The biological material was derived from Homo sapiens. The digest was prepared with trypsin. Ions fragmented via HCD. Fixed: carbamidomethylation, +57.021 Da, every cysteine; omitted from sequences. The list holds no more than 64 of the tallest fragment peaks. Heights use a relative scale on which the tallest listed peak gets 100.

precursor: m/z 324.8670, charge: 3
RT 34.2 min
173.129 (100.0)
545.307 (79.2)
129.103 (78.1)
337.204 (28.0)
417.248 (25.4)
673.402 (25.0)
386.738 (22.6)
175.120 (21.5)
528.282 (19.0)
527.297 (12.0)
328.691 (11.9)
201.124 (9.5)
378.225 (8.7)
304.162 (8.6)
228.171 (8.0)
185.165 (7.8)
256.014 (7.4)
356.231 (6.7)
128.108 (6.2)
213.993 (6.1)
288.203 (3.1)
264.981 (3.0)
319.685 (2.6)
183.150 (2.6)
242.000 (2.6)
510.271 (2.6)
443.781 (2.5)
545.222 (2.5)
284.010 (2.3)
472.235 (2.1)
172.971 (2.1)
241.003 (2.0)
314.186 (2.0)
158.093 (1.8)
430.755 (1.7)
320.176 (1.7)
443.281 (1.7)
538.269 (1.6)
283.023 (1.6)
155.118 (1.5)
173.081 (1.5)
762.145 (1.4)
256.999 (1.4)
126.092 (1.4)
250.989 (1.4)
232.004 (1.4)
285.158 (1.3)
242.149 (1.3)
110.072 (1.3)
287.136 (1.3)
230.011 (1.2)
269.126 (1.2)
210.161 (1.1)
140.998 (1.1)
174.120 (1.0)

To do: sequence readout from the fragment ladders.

With a charge of 3+, the precursor at m/z 324.8670 amounts to 971.579 Da as a neutral molecule.

We read the y series from the C-terminus, starting from water plus a proton (19.018):
y1 175.120: +156.102 = R
y2 304.162: +129.042 = E
y3 417.248: +113.086 = L/I
y4 545.307: +128.059 = Q
y5 673.402: +128.095 = K
MH+ - last y ion: 299.18 = unidentified residues

Putting the steps together: [299.18]KQLER. This is not a full sequence. L stands for leucine or isoleucine, which have the same mass.

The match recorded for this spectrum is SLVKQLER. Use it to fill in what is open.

The gap of 299.18 is SLV, calculated 299.185.
Calculated mass 971.576 Da; observed 971.579 Da.

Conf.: firm, 99%
Assigned peaks:
ion	m/z
y1	175.12
y2	304.16
y3	417.25
y4	545.31
y5	673.40
y5^2	337.20
y6^2	386.74
y7^2	443.28
b2	201.12
y1-17	158.09
y2-17	287.14
y4-18	527.30
y4-17	528.28
y5-17^2	328.69
y6-17^2	378.23
a2	173.13
int VK	228.17
int QL	242.15
int VKQ	356.23